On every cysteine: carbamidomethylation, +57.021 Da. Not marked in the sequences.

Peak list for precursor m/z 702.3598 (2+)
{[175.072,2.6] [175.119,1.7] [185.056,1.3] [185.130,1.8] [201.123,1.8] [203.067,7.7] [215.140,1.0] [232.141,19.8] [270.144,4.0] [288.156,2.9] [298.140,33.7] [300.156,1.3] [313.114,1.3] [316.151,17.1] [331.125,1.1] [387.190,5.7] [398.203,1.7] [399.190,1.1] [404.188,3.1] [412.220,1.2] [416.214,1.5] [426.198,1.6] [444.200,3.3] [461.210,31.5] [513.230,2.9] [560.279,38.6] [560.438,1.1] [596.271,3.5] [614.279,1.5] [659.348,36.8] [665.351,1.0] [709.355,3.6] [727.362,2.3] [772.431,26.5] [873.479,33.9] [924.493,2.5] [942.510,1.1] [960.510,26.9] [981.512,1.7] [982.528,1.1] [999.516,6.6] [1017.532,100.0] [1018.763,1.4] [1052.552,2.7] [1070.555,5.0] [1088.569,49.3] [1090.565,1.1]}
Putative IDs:
1. DSLAGSTLVVGGDGR	high, 99%
Elemental formula: C57H98N18O23 | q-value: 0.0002 | Species: Trichoplusia ni | Observed mass: 1402.705 Da
Explained peaks:
ion	m/z
a(2)+	175.072
y(1)+	175.119
b(2)-H2O+	185.056
int. LA	185.130
int. SL	201.123
b(2)+	203.067
int. TL	215.140
y(2)+	232.141
a(3)+	288.156
b(3)-H2O+	298.140
b(3)+	316.151
b(4)+	387.190
y(4)+	404.188
b(5)-H2O+	426.198
y(5)+	461.210
b(6)-H2O+	513.230
y(6)+	560.279
b(7)-H2O+	614.279
y(7)+	659.348
b(8)-H2O+	727.362
y(8)+	772.431
y(9)+	873.479
y(10)+	960.510
b(11)-H2O+	982.528
y(11)-H2O+	999.516
y(11)+	1017.532
y(12)-H2O+	1070.555
y(12)+	1088.569

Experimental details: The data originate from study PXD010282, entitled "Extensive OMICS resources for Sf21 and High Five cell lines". The study's record names Spodoptera frugiperda and Trichoplusia ni. Recorded for this sample: strain: High Five; material: cells; extract: tryptic peptides, high pH reversed-phase prefractionated; method: MaxQuant Andromeda peak list, HCD FTMS. The protein sample was treated with trypsin for digestion. The peak lists were processed by MaxQuant, which moves fragments of known charge to their 1+ m/z.